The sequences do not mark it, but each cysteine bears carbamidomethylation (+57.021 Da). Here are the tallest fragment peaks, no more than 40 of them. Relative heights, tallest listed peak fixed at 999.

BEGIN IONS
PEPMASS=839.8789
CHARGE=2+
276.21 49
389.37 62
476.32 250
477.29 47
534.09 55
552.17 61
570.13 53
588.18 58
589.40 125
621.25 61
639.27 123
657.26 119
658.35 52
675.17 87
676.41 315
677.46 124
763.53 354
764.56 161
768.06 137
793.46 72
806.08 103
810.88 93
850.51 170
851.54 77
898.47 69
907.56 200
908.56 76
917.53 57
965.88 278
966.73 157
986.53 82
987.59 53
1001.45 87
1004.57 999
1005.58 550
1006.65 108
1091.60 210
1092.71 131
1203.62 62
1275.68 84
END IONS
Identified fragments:
276.21 → y2
389.37 → y3
476.32 → y4
589.40 → y5
676.41 → y6
763.53 → y7
850.51 → y8
907.56 → y9
1004.57 → y10
1091.60 → y11
1275.68 → y13
768.06 → y16^2
588.18 → b7
675.17 → b8
1203.62 → b14
986.53 → y10-18
570.13 → b7-18
657.26 → b8-18
898.47 → b11-18
477.29 → y4 13C
677.46 → y6 13C
764.56 → y7 13C
851.54 → y8 13C
908.56 → y9 13C
1005.58 → y10 13C
1092.71 → y11 13C
Candidate peptides:
  GSSGDSD[Dehydrated]SPGSSSLSLTR, about even
  GSSGDS[Dehydrated]DSPGSSSLSLTR, less likely
  GSSGD[Dehydrated]SDSPGSSSLSLTR, less likely
  GSS[Dehydrated]GDSDSPGSSSLSLTR, less likely
Same sequence; the site is what is uncertain.
Protein: SH3 and PX domain-containing protein 2A (SH3PXD2A, Q5TCZ1)
Protein positions: 637-654
Taxon: Homo sapiens
Measured neutral mass: 1677.743 Da

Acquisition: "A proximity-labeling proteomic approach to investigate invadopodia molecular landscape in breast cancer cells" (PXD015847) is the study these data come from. Taxon: Homo sapiens. Sample details: strain: MDA-MB-231; material: cells; extract: avidin pulldown of biotinylated proteins. The enzyme used for digestion was trypsin. Acquisition instrument: LTQ Orbitrap Velos. Fragment tolerance: 0.5 m/z.